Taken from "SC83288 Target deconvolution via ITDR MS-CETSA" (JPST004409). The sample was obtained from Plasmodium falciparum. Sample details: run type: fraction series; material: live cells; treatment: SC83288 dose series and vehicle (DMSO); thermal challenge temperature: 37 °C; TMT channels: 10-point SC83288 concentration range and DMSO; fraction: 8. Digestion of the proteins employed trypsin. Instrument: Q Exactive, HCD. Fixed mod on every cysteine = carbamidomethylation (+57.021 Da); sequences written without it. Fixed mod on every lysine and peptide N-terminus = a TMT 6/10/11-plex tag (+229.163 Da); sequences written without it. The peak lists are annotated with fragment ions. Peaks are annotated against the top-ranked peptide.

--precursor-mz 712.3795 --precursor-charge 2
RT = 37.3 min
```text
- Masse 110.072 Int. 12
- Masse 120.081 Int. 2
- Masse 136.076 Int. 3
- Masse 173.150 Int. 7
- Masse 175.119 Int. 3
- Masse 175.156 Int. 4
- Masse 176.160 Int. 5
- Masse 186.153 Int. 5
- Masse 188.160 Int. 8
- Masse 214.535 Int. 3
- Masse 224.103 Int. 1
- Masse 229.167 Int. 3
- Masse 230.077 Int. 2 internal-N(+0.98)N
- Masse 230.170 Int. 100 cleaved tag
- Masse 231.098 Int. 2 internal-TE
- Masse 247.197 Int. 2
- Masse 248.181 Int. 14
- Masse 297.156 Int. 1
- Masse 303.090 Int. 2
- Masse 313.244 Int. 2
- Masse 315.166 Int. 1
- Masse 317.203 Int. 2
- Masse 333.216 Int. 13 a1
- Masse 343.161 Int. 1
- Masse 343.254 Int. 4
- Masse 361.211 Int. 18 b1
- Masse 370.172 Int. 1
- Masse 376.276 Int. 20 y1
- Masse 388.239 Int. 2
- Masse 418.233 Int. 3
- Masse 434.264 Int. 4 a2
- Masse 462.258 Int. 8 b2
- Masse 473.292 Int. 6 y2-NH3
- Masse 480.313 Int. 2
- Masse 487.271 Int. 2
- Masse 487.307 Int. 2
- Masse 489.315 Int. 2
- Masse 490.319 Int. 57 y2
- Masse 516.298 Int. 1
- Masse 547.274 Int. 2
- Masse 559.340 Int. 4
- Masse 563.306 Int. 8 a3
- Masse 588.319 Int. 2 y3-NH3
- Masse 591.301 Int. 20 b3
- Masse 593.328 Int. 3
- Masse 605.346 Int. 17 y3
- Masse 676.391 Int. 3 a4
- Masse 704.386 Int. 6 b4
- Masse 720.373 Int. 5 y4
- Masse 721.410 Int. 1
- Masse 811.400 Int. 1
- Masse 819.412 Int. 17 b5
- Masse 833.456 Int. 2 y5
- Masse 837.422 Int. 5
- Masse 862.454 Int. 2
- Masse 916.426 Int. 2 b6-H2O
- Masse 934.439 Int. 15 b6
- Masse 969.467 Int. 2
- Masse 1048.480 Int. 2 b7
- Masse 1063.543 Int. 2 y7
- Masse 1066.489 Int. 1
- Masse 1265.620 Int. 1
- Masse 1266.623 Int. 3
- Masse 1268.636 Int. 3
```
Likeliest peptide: MTELDN(+0.98)NK - 0.99
Mods: deamidation on N6
Formula: C54[13C]8H104N12[15N]2O21S
Theoretical neutral mass: 1422.7430 Da
Precursor error: +1.0 ppm
Intensity explained: 73%
Bond coverage: 7 of 7
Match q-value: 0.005
From protein: Uncharacterized protein (PF3D7_0813400, C0H4U5)
Organism: Plasmodium falciparum
Precursor neutral mass: 1422.744 Da